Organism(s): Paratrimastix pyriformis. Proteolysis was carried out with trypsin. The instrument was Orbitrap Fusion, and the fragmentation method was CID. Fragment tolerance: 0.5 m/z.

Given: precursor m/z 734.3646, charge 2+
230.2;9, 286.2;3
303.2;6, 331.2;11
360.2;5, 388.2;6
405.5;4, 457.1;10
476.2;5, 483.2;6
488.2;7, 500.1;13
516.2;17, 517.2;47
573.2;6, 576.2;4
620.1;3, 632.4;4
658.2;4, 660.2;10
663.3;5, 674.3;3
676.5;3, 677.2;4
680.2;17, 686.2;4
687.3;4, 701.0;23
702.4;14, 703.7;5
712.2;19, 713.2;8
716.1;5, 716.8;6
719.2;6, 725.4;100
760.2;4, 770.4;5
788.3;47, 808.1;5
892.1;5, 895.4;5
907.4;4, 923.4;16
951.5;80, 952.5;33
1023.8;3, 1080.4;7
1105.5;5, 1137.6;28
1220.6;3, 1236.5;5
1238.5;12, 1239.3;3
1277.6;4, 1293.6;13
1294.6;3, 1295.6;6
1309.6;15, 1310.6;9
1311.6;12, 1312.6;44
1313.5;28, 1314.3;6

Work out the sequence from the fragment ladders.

Converting the precursor at m/z 734.3646 (2+) to neutral mass gives 1466.715 Da.

The y ladder begins at 19.018 (water plus a proton) and is read from the C-terminus:
y? 517.2: +498.2 = residues not identified by this step
y? 680.2: +163.0 = Y
y? 895.4: +215.2 = a gap that may be N + T, or Q + S (this step gives no order)
y? 1080.4: +185.0 = a gap that may be A + N, or G + Q (this step gives no order)
y? 1137.6: +57.2 = G
Interval from the last y ion to the full peptide (MH+): 330.1 = T with the terminal +229.16

b series (read from the N-terminus; start 1.007, a proton):
b1 331.2: +330.2 = T with the terminal +229.16
b2 388.2: +57.0 = G
b3 516.2: +128.0 = Q
b4 573.2: +57.0 = G
b5 660.2: +87.0 = S
b6 788.3: +128.1 = Q
b7 951.5: +163.2 = Y
b9 1105.5: +154.0 = a gap that may be G + P (this step gives no order)
b10 1236.5: +131.0 = M
b11 1293.6: +57.1 = G
End of the b ladder to MH+ - H2O: 156.1 = R

That gives [TMT6plex]-TGQGSQY(154.0 Da)MGR; these steps do not settle the rest.

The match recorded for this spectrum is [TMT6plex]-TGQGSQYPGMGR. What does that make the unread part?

154.0: PG, 154.074 by calculation
The whole peptide comes to 1466.714 Da, against 1466.715 measured.

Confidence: 99%
Fragment matches:
725.4: p-H2O^2+
951.5: b7
517.2: y5
788.3: b6
1137.6: y11
680.2: y6
516.2: b3
923.4: a7
500.1: y5-NH3
1293.6: b11
331.2: b1
660.2: b5
1080.4: y10
488.2: a3
303.2: a1
388.2: b2
573.2: b4
895.4: y8
663.3: y6-NH3
1105.5: b9
1236.5: b10
770.4: b6-H2O
360.2: a2
632.4: a5
1294.6: b11 M+1